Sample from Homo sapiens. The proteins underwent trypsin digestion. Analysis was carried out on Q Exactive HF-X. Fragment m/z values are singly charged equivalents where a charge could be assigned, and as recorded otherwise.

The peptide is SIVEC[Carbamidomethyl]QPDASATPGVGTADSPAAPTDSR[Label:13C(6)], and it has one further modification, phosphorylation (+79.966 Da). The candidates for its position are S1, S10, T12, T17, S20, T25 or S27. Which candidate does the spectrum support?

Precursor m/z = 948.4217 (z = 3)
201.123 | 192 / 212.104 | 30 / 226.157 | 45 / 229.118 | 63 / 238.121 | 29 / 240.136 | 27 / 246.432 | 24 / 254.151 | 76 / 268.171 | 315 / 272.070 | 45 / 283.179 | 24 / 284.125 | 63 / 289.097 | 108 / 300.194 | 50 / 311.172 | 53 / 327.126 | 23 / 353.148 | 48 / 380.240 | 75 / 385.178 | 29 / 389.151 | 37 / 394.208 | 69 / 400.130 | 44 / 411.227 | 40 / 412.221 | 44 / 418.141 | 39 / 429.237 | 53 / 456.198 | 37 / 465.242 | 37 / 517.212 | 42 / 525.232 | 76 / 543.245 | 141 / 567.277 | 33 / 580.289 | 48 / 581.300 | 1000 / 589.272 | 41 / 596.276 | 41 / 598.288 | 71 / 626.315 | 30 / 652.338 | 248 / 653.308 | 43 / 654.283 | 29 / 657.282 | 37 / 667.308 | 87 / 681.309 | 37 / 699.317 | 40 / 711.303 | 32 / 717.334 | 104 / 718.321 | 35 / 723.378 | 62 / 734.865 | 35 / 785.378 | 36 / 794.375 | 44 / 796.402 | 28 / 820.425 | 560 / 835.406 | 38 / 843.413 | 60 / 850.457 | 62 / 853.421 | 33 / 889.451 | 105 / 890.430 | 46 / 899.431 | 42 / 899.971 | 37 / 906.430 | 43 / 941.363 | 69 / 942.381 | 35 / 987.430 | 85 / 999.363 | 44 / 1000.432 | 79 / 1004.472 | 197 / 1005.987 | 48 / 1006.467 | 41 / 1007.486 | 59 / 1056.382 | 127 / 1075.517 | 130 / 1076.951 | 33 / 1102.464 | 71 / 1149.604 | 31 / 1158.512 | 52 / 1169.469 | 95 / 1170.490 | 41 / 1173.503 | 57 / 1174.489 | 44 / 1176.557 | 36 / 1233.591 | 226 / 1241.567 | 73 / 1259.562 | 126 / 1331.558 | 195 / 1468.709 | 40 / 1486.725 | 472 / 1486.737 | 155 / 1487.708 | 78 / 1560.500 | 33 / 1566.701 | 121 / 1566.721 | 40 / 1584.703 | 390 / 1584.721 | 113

The site of modification is S20; the peptide is SIVEC[Carbamidomethyl]QPDASATPGVGTADS[Phospho]PAAPTDSR[Label:13C(6)]. ion(s): y(9) at 987.430, y(10) at 1102.464 and y(11) at 1173.503 | fits: S20 | does not fit: T17. There is a fit between y(5) at 581.300, y(6) at 652.338 and y(8) at 820.425 and S20, and none between y(5) at 581.300, y(6) at 652.338 and y(8) at 820.425 and T25. For y(2) at 268.171, y(5) at 581.300 and y(8) at 820.425, S20 gives a match and placement on S27 gives none.

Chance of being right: 99%
Matched peaks: 268.17: y(2), 581.30: y(5), 652.34: y(6), 723.38: y(7), 820.43: y(8), 987.43: y(9), 1102.46: y(10), 1173.50: y(11), 1331.56: y(13), 1584.70: y(16), 201.12: b(2), 300.19: b(3), 429.24: b(4), 589.27: b(5), 717.33: b(6), 1000.43: b(9), 1158.51: b(11), 1259.56: b(12), 889.45: y(9)-H3PO4, 1004.47: y(10)-H3PO4, 1075.52: y(11)-H3PO4, 1176.56: y(12)-H3PO4, 1233.59: y(13)-H3PO4, 657.28: y(13)-H2O^2, 1486.73: y(16)-H3PO4, 1566.70: y(16)-H2O, 794.38: y(17)-H3PO4^2, 411.23: b(4)-H2O, 699.32: b(6)-H2O, 1241.57: b(12)-H2O, 229.12: VE internal, 240.14: PAA internal, 254.15: PGV internal, 284.13: PDA internal, 289.10: C[Carbamidomethyl]Q internal, 311.17: PGVG internal, 389.15: VEC[Carbamidomethyl] internal, 400.13: EC[Carbamidomethyl]Q-H2O internal, 412.22: PGVGT internal, 418.14: EC[Carbamidomethyl]Q internal, 517.21: VEC[Carbamidomethyl]Q internal, 543.25: PDASAT internal